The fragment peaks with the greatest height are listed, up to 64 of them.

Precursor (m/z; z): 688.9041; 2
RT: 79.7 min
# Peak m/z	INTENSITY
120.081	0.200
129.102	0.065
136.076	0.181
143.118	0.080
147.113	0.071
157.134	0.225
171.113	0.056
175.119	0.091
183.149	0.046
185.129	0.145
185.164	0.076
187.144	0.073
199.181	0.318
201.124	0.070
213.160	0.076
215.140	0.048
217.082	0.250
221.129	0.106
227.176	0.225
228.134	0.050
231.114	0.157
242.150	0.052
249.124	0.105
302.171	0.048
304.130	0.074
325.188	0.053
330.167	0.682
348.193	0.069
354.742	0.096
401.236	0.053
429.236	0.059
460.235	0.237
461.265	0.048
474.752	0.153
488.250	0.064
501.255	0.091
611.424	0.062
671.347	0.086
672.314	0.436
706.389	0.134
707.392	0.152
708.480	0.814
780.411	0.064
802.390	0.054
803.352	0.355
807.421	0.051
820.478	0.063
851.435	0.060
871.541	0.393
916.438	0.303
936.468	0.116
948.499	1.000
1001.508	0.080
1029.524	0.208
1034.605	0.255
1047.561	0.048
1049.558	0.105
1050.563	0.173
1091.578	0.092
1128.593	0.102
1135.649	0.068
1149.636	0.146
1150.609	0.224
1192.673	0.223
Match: ALGTYYPPILLR
Confidence: 99%
PTMs: none; Calculated mass: 1375.7864 Da; Precursor error: +5.3 ppm; Protein: Putative helicase MOV-10 (Mov10, P23249); Residues: 291-302; Species: Mus musculus; Neutral mass: 1375.794 Da; Order taken from the database: A1-L2, P8-L11
Identified fragments: y1 +R 175.119, y5 611.424, y6 +P 708.480, y6^2 354.742, y7 +Y 871.541, y8 +Y 1034.605, y9 +T 1135.649, y10 +G 1192.673, b2 +AL 185.129, b3 +G 242.150, b4-18 325.188, b5-18 488.250, a2 157.134, imm Y 136.076

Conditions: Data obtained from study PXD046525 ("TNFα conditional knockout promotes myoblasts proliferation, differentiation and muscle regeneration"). The sample under study is from Mus musculus. Conditions of this sample: material: primary myoblasts; genotype: floxed control (Tnf flox); time: 2 days differentiation; extract: nuclear protein fraction. Digestion protease: trypsin. Setup: Orbitrap Exploris 480, HCD.